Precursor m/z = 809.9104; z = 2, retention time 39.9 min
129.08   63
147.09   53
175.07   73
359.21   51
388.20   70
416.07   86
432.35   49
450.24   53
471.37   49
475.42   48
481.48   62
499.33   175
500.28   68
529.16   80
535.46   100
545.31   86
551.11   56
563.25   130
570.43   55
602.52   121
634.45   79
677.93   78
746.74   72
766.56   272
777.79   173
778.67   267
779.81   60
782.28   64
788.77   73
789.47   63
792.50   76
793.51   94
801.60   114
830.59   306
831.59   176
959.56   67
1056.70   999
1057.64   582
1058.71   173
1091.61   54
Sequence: LSGSAM[Oxidation]PEPVSTSALR
Estimated confidence: probable, 90%
Elemental formula: C67H115N19O25S; Bond coverage: 7 of 15; Stretches of unproven order: L1-A5, P9-V10, S11-S13, A14-L15
Peak labels: 175.07 = y1 | 359.21 = y3 | 388.20 = a5 | 416.07 = b5 or y8^2 | 471.37 = y9-H2O^2 | 529.16 = y10^2 or y5-H2O | 535.46 = a6 | 545.31 = b6-H2O | 563.25 = b6 | 602.52 = y11^2 | 634.45 = y6 | 789.47 = b8 | 830.59 = y8 | 831.59 = y8 isotope | 959.56 = y9 | 1056.70 = y10 | 1057.64 = y10 isotope

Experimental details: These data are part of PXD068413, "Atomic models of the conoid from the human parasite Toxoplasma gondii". Source species: Toxoplasma gondii. Cryo-EM structures of the Toxoplasma gondii conoid complexes were determined and conoid proteins identified. Proteomics of isolated conoid preparations (gel-separated, pooled sections) supported protein identification; a single run is deposited. The digestion used trypsin. Instrument = Orbitrap Eclipse. Fragments were measured at unit resolution, so match them within 0.5 m/z.